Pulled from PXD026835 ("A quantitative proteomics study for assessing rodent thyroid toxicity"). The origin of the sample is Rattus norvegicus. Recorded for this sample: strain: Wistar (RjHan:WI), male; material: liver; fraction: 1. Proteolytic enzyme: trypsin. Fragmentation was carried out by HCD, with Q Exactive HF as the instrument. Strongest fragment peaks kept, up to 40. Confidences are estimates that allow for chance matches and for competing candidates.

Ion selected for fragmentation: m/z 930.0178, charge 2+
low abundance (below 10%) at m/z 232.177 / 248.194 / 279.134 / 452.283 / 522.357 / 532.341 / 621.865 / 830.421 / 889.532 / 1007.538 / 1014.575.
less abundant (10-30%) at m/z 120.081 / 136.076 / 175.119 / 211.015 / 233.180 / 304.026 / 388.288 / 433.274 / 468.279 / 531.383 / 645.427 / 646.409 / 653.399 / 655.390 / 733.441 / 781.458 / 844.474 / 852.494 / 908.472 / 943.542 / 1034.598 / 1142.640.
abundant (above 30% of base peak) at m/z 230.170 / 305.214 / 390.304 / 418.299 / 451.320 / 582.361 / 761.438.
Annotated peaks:
m/z 451.320: y1
m/z 582.361: y2
m/z 653.399: y3
m/z 781.458: y4
m/z 852.494: y5
m/z 418.299: b1
m/z 531.383: b2
m/z 646.409: b3
m/z 761.438: b4
m/z 908.472: b5
m/z 1007.538: b6
m/z 1034.598: y7-CH4SO
m/z 844.474: b5-CH4SO
m/z 943.542: b6-CH4SO
m/z 1014.575: b7-CH4SO
m/z 1142.640: b8-CH4SO
m/z 390.304: a1
m/z 733.441: a4
m/z 305.214: intact tag
Candidate peptides:
* (+304.21)-LIDDM(+15.99)VAQAMK(+304.21) - 99%
Molecular formula: C68[13C]14H141N15[15N]4O24S2 | Calculated mass: 1858.0189 Da | Error: +1.1 ppm | Intensity explained: 66% | Order not shown by the fragments: none